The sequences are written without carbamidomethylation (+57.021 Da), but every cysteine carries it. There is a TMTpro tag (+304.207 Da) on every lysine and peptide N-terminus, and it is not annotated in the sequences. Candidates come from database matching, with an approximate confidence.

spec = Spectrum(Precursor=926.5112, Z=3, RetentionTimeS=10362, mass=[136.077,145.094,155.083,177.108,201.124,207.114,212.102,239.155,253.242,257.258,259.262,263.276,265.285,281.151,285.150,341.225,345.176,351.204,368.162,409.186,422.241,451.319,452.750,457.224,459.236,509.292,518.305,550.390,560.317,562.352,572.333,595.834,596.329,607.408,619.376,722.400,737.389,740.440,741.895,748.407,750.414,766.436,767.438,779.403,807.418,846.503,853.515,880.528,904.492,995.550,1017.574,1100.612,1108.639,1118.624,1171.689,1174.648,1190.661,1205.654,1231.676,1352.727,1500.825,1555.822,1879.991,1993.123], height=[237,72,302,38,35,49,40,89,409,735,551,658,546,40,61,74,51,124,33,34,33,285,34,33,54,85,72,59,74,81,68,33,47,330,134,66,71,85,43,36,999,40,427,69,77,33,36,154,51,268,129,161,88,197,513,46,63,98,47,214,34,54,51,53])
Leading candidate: GTVGMPGLTAYFGLLDICGVK, 99%
Mods: only the fixed ones
Elemental formula: C114[13C]14H207N25[15N]4O34S2
Error: -1.3 ppm
Intensity explained: 40%
Bond coverage: 14 of 20
Precursor neutral mass: 2776.512 Da
Stretches of unproven order: G1-V3, P6-G7, A10-Y11, F12-L14
Peaks accounted for: immonium Y at 136.077, int. YFG at 368.162, y1 at 451.319, y2 at 550.390, b3 at 562.352, y3 at 607.408, b4 at 619.376, b5 at 750.414, y4 at 767.438, y5 at 880.528, b7 at 904.492, y6 at 995.550, b8 at 1017.574, b9-18 at 1100.612, y7 at 1108.639, b9 at 1118.624, b11 at 1352.727, b16-18 at 1879.991

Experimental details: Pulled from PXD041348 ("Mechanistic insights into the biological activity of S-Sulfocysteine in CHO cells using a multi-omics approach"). In terms of species, the sample is from Cricetulus griseus. Sample details: run type: fraction series; strain: CHO-K1 GS; material: cells; extract: tryptic peptides, high pH reversed-phase fraction; fraction: fraction 1. Digestion was done with trypsin. Instrument: timsTOF Pro.